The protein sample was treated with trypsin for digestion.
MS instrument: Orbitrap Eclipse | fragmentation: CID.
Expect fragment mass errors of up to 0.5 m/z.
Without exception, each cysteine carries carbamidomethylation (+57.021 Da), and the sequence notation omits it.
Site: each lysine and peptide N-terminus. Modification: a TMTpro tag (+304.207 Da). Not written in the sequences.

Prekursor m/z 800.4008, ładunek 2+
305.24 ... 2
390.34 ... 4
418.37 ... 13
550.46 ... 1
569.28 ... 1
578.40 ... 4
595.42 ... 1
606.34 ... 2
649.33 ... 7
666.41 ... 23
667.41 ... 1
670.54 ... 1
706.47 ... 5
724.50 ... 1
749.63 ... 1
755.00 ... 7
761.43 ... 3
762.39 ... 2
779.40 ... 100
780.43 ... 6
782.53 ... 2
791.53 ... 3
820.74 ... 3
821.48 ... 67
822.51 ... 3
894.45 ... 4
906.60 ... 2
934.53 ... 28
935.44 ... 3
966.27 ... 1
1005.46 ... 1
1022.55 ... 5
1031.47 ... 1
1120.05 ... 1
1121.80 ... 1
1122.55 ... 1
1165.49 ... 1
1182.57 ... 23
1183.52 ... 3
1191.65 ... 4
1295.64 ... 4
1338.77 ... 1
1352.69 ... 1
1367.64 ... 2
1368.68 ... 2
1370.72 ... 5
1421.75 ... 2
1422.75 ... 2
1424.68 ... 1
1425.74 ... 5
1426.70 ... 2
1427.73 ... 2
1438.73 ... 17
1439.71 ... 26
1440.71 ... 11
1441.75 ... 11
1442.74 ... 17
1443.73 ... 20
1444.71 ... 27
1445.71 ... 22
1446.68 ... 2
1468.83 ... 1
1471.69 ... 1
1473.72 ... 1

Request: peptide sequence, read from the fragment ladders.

The precursor, m/z 800.4008 with charge state 2+, has neutral mass 1598.787 Da.

y ions, from the C-terminus, starting at water plus a proton (19.018):
y 569.28: +550.26 = a gap that this step does not resolve
y 666.41: +97.13 = P
y 779.40: +112.99 = L/I
y 894.45: +115.05 = D
y 1022.55: +128.10 = Q
y 1182.57: +160.02 = C(+57.02)
Gap from the last y ion to MH+: 417.22 = L/I with the terminal +304.21

Beginning at a proton (1.007), read the b ions from the N-terminus:
b1 418.37: +417.36 = L/I with the terminal +304.21
b2 578.40: +160.03 = C(+57.02)
b3 706.47: +128.07 = Q
b4 821.48: +115.01 = D
b5 934.53: +113.05 = L/I
b7 1191.65: +257.12 = possibly A + W, or C(+57.02) + P, or E + Q, or R + T (order not shown)
b9 1425.74: +234.09 = possibly A + Y, or F + S, or H + P, or M(+15.99) + S (order not shown)
From the final b ion to the full peptide (MH+, water subtracted): 156.04 = R

The complement of y 569.28 lies 160.13 from b 1191.65: C(+57.02)

Putting the steps together: LCQDLPC[234.09 Da]R. This is not a full sequence. Any L could be I.

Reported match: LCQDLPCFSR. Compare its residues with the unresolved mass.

234.09: FS, 234.100 by calculation
Whole peptide: calculated 1598.787 Da, measured 1598.787.

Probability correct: 99%
Assigned peaks:
- y4, 569.28
- y5, 666.41
- y6, 779.40
- y7, 894.45
- y8, 1022.55
- y9, 1182.57
- b1, 418.37
- b2, 578.40
- b3, 706.47
- b4, 821.48
- b5, 934.53
- b7, 1191.65
- b9, 1425.74
- y5-NH3, 649.33
- y6-H2O, 761.43
- a5, 906.60
- precursor-H2O++, 791.53
- y5 iso1, 667.41
- y6 iso1, 780.43
- b4 iso1, 822.51
- b5 iso1, 935.44
- y9 iso1, 1183.52
- b9 iso1, 1426.70